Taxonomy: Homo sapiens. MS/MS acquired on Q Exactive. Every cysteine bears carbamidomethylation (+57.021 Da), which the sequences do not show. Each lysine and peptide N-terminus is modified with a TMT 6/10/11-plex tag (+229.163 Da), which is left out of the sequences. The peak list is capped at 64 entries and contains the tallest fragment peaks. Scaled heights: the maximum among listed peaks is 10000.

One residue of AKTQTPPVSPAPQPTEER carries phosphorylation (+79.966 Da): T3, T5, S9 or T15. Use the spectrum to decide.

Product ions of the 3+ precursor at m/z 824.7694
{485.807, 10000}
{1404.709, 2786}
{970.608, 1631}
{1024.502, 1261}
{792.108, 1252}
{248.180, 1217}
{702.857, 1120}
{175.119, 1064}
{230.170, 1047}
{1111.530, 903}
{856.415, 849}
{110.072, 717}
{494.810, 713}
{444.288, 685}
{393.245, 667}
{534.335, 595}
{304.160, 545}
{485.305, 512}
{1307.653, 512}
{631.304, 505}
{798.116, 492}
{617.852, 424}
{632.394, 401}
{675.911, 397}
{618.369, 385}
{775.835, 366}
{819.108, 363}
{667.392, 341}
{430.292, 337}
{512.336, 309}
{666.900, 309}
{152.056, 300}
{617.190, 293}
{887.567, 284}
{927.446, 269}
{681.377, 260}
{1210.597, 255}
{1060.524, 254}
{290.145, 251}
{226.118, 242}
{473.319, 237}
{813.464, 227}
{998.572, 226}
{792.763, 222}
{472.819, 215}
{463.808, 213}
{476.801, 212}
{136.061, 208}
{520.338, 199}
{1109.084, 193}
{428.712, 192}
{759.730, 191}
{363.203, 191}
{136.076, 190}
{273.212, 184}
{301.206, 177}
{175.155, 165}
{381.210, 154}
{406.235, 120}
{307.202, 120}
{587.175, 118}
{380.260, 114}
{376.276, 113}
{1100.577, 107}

Compatible with b3++ at 380.260, b4++ at 444.288 and b4+ at 887.567: T5. Not compatible: T3. The observation of y13++ at 702.857, y10+ at 1111.530 and y13+ at 1404.709 is consistent with T5 and inconsistent with S9. Take y13++ at 702.857, y9+ at 1024.502 and y13+ at 1404.709: this evidence fits T5 and not T15. Modification site T5, peptide AKTQT[Phospho]PPVSPAPQPTEER.

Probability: 99%
Peak annotations:
| m/z | ion |
|---|---|
| 175.119 | y1+ |
| 304.160 | y2+ |
| 631.304 | y5+ |
| 856.415 | y7+ |
| 428.712 | y7++ |
| 927.446 | y8+ |
| 1024.502 | y9+ |
| 1111.530 | y10+ |
| 1210.597 | y11+ |
| 1307.653 | y12+ |
| 1404.709 | y13+ |
| 702.857 | y13++ |
| 301.206 | b1+ |
| 380.260 | b3++ |
| 887.567 | b4+ |
| 444.288 | b4++ |
| 681.377 | b8++ |
| 970.608 | b5-H3PO4+ |
| 485.807 | b5-H3PO4++ |
| 534.335 | b6-H3PO4++ |
| 632.394 | b8-H3PO4++ |
| 675.911 | b9-H3PO4++ |
| 273.212 | a1+ |
| 792.108 | precursor-H3PO4+++ |
| 226.118 | internal-PQ |
| 381.210 | internal-PPVS |
| 230.170 | whole tag |